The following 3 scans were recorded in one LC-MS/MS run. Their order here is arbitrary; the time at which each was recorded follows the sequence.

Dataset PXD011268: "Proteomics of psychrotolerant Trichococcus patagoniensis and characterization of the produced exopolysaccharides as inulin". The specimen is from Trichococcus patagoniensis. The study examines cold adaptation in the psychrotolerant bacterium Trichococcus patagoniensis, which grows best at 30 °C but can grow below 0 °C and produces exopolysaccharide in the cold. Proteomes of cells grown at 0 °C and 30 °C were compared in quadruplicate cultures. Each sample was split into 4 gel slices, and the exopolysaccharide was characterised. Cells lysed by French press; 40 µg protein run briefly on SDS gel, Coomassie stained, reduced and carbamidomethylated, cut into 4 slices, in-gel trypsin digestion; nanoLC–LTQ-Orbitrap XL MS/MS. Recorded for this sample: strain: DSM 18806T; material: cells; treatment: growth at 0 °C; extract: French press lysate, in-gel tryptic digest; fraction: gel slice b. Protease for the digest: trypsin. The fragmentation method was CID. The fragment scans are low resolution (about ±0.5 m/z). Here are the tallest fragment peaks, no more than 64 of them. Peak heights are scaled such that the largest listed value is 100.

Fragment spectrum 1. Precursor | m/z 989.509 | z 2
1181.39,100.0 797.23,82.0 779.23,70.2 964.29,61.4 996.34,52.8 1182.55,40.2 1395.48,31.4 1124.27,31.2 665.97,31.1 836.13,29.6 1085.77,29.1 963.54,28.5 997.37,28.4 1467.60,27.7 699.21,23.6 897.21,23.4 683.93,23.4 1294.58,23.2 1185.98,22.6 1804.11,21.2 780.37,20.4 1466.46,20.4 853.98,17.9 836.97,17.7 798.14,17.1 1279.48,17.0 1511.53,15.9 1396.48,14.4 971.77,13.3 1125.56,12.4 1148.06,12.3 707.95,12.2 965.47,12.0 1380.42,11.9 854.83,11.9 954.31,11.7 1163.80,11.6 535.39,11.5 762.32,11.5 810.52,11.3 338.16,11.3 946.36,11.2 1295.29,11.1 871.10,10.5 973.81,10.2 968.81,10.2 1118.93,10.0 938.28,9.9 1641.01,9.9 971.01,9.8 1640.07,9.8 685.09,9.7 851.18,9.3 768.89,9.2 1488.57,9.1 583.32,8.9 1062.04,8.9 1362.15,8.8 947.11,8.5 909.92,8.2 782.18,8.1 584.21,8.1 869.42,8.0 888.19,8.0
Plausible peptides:
#1 LGDLIATLGQPAETMEYR [99%]
Assigned peaks:
- y10+, 1181.39
- b8+, 797.23
- b8-H2O+, 779.23
- b10-H2O+, 964.29
- y8+, 996.34
- y10+ 13C, 1182.55
- y12+, 1395.48
- y9+, 1124.27
- y8+ 13C, 997.37
- y5+, 699.21
- y11+, 1294.58
- b8-H2O+ 13C, 780.37
- y13+, 1466.46
- b8+ 13C, 798.14
- b13+, 1279.48
- b15+, 1511.53
- y12+ 13C, 1396.48
- b10-H2O+ 13C, 965.47
- b14+, 1380.42
- y2+, 338.16
- b6+, 583.32
Retention time: 42.8 min

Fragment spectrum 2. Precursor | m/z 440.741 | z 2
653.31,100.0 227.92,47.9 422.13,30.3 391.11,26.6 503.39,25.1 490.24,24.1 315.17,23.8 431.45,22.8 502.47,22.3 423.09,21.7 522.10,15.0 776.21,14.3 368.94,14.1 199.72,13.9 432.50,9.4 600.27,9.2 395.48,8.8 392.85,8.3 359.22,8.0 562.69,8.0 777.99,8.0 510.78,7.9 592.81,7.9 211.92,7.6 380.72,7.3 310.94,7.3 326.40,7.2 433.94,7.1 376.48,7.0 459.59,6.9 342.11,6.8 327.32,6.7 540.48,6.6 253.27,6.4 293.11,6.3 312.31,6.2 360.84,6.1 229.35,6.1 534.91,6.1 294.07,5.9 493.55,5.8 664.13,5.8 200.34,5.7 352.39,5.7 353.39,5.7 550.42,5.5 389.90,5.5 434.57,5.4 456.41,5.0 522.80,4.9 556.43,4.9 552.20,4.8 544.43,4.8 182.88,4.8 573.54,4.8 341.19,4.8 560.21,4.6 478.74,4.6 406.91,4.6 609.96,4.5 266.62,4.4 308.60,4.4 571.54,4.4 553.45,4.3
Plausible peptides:
#1 NLYMAIR [90%]
Assigned peaks:
- y5+, 653.31
- b2+, 227.92
- b3+, 391.11
- y4+, 490.24
- prec-H2O++, 431.45
- b4+, 522.10
- y3+, 359.22
- y3-NH3+, 342.11
- y3-H2O+, 341.19
Retention time: 27.4 min

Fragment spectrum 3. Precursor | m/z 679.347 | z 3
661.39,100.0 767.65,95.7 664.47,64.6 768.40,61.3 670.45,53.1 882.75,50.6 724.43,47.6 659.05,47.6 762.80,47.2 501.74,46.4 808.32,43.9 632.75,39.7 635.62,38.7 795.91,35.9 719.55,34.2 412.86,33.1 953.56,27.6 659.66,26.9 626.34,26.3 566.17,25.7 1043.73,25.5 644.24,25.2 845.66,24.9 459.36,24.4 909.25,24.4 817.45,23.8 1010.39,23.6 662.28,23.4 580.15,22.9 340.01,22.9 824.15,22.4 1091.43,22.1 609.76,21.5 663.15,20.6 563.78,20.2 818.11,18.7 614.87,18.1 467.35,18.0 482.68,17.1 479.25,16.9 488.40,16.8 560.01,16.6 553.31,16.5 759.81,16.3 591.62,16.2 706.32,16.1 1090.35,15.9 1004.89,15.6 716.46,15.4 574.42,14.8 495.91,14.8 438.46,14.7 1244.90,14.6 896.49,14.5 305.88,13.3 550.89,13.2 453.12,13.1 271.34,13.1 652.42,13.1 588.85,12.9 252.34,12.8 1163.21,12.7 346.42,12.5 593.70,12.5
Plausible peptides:
#1 ASIMVPNDYVGAVMEIAQK [99%]
Assigned peaks:
- y14++, 767.65
- y16++, 882.75
- b13++, 659.05
- y13++ or y6+, 719.55
- y4+, 459.36
- y15++, 817.45
- b12++, 609.76
- b10+, 1090.35
- b11++, 574.42
- y3+, 346.42
Retention time: 49.1 min